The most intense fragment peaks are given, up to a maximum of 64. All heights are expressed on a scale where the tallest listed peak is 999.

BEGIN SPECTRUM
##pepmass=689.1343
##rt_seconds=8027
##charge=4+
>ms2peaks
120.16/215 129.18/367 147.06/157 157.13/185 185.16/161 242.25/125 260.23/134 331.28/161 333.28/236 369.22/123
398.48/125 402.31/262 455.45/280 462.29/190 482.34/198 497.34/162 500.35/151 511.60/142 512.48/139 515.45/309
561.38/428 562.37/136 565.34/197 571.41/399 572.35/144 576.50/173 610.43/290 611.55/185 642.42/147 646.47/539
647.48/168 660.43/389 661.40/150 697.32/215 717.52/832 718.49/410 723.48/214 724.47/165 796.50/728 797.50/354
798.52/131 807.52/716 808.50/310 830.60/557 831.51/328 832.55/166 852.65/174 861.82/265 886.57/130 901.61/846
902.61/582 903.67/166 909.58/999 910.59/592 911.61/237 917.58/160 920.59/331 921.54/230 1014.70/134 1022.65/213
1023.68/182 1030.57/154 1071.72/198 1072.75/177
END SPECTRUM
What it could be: {"GEIKPGDVLIEATSGNTGIALAMIAALK": 0.99}
PTMs: none
Chemical formula: C121H209N31O39S
Calculated monoisotopic mass: 2752.5045 Da
Share of listed intensity explained: 54%
Cleavages seen: 15 of 27
Neutral mass: 2752.508 Da
Order taken from the database: G1-V8, A12-T17
Peak labels:
y(1)-H2O 129.18
y(1) 147.06
y(2)-H2O 242.25
y(2) 260.23
y(3) 331.28
y(4) 402.31
b(9)++ 455.45
a(5) or y(5)-H2O 497.34
y(5) 515.45
b(6)-NH3 565.34
b(11)++ 576.50
y(6) 646.47
y(6) isotope 647.48
y(7) 717.52
y(7) isotope 718.49
b(8) 796.50
b(8) isotope 797.50
y(8) 830.60
y(8) isotope 831.51
y(9) 901.61
y(9) isotope 902.61
b(9) 909.58
b(9) isotope 910.59
y(10) 1014.70
b(10) 1022.65
y(11) 1071.72

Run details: Digestion enzyme: trypsin. Fragmentation by HCD; spectra measured on Orbitrap Fusion. The fragment scans are low resolution (about ±0.5 m/z).